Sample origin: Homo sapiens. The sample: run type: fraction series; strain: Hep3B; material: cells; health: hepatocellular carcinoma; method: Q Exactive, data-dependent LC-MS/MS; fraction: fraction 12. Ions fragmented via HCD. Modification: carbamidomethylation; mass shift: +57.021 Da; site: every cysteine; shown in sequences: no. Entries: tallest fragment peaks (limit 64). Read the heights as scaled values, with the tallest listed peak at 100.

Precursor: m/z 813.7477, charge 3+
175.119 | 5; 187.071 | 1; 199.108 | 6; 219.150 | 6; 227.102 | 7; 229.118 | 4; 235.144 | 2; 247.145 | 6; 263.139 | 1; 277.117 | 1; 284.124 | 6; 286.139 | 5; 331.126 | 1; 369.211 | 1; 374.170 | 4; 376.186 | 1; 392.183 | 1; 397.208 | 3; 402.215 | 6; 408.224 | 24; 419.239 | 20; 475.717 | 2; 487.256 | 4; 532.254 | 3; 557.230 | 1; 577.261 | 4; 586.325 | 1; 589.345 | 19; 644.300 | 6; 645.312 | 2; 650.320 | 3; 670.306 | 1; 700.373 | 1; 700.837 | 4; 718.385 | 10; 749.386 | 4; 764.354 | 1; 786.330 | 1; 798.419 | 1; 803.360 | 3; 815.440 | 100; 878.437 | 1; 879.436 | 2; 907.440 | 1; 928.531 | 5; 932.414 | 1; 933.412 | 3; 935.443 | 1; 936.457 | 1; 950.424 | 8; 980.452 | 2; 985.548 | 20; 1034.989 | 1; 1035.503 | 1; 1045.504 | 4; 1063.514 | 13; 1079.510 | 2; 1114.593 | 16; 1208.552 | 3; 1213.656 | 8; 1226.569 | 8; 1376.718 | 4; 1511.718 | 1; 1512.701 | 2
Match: VFESNPEFLYVEGLPEGIPFR [0.99]
Modifications: none | Formula: C116H167N25O33 | Monoisotopic mass: 2438.2158 Da | Precursor error: +2.2 ppm | Cleavages seen: 15 of 20 | Source protein: General transcription factor II-I (GTF2I, P78347) | Precursor neutral mass: 2438.221 Da | Residues whose order the peaks leave open: V1-F2, S4-N5, P6-E7, G17-I18, P19-F20
Assigned peaks:
y7	815.440
y7++	408.224
y9	985.548
y3	419.239
y5	589.345
y10	1114.593
b9	1063.514
y6	718.385
b10	1226.569
b8	950.424
y11	1213.656
internal PE	227.102
a2	219.150
b2	247.145
internal PEG	284.124
y3-NH3	402.215
internal PE-CO	199.108
internal VEG	286.139
y1	175.119
y8	928.531
b5	577.261
internal PEF	374.170
b9-H2O	1045.504
internal PEFLYV	749.386
y12	1376.718
internal VE	229.118
internal PEFL	487.256
internal EGLP	397.208
b7	803.360
internal PEFLY	650.320
b10-H2O	1208.552
internal YV-CO	235.144
y7-NH3	798.419
internal YV	263.139
internal EG	187.071
b7-NH3	786.330
internal YVE	392.183
b8-H2O	932.414
y6-H2O	700.373
internal FE	277.117
internal ESN	331.126
b3	376.186